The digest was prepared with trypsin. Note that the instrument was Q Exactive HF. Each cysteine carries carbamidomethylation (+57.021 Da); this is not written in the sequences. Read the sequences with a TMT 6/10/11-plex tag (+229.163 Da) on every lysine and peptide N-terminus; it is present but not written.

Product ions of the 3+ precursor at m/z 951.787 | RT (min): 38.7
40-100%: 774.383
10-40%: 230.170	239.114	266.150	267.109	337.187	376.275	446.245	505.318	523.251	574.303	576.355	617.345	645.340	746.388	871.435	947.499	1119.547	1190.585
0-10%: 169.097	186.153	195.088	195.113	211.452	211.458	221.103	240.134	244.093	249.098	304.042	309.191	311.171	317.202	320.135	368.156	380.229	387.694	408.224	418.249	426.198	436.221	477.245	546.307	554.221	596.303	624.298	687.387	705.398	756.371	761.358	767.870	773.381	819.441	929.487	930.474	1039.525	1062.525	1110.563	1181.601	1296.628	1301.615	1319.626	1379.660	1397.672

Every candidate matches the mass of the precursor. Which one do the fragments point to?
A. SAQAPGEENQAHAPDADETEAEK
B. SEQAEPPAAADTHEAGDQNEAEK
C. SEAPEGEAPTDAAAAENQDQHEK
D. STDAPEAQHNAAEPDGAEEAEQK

B, peptide SEQAEPPAAADTHEAGDQNEAEK.

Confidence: 99%
Marked peaks: 774.383 (b5), 645.340 (b4), 230.170 (intact tag), 574.303 (b3), 376.275 (y1), 746.388 (a5), 446.245 (b2), 576.355 (y3), 523.251 (y7-NH3²⁺), 1190.585 (y9), 337.187 (PPAA internal), 266.150 (PPA internal), 871.435 (b6), 239.114 (TH internal), 1119.547 (y8), 505.318 (y2), 617.345 (a4), 947.499 (y6), 267.109 (HE internal), 819.441 (y5), 1397.672 (b12), 705.398 (y4), 1319.626 (y10), 368.156 (THE internal), 1296.628 (b11), 317.202 (b1), 930.474 (y6-NH3), 408.224 (PPAAA internal), 1039.525 (b8), 426.198 (QAEP internal), 1110.563 (b9), 418.249 (a2), 1379.660 (b12-H2O), 546.307 (a3), 240.134 (PAA internal), 1301.615 (y10-H2O), 767.870 (b13²⁺), 221.103 (TH-H2O internal), 1062.525 (y7), 929.487 (y6-H2O), 687.387 (y4-H2O), 311.171 (PAAA internal), 249.098 (HE-H2O internal), 756.371 (b5-H2O), 244.093 (DQ internal), 169.097 (PA internal), 195.113 (PP internal), 1181.601 (b10)